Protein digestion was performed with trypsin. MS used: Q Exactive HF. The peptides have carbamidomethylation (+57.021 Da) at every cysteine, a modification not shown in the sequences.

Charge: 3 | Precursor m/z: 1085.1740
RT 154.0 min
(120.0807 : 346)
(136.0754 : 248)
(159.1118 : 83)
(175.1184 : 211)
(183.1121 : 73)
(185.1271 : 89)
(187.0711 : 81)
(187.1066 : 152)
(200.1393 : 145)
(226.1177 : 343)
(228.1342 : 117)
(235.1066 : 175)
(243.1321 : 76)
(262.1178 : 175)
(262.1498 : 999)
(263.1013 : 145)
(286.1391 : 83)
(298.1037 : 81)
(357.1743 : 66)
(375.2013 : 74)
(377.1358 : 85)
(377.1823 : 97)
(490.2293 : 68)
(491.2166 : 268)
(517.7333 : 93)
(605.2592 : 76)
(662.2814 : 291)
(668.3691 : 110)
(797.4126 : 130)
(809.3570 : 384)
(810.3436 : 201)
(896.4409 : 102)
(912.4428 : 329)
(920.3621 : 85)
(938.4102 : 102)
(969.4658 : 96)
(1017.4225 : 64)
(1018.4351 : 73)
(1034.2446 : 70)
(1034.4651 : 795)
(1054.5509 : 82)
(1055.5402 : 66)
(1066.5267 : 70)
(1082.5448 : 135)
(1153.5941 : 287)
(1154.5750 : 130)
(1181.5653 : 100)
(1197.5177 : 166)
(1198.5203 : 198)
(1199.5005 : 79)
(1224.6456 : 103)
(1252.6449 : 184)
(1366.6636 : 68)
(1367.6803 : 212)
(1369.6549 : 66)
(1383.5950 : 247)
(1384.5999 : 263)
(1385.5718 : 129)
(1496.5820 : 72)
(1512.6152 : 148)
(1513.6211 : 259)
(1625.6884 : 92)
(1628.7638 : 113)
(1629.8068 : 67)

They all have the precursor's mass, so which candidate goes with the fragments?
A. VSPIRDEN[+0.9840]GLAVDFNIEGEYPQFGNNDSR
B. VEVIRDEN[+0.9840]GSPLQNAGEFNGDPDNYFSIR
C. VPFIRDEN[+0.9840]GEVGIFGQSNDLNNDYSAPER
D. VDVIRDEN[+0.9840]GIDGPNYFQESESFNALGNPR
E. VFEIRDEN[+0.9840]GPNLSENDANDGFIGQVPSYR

Candidate A, VSPIRDEN[+0.9840]GLAVDFNIEGEYPQFGNNDSR. Matching the b and y ions to the spectrum gives 23 for A, 1 for B, 1 for C, 1 for D and 2 for E.

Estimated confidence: confident, 99%
Fragment assignments: 175.12 is y1, 262.15 is y2, 377.18 is y3, 491.22 is y4, 605.26 is y5, 662.28 is y6, 809.36 is y7, 1034.47 is y9, 517.73 is y9 2+, 1197.52 is y10, 1383.60 is y12, 1512.62 is y13, 1625.69 is y14, 187.11 is b2, 668.37 is b6, 797.41 is b7, 912.44 is b8, 969.47 is b9, 1082.54 is b10, 1153.59 is b11, 1252.64 is b12, 1367.68 is b13, 1628.76 is b15, 1017.42 is y9-NH3, 159.11 is a2, 1054.55 is a10, 1224.65 is a12, 185.13 is int. LA, 187.07 is int. EG, 200.14 is int. NI-CO, 226.12 is int. PQ, 228.13 is int. NI, 235.11 is int. DF-CO, 243.13 is int. IE, 262.12 is int. FN, 263.10 is int. DF, 286.14 is int. N[+0.9840]GL, 357.17 is int. NIE, 375.20 is int. FNI, 490.23 is int. DFNI, 120.08 is imm. F, 136.08 is imm. Y, 1198.52 is y10 isotope, 1384.60 is y12 isotope, 1513.62 is y13 isotope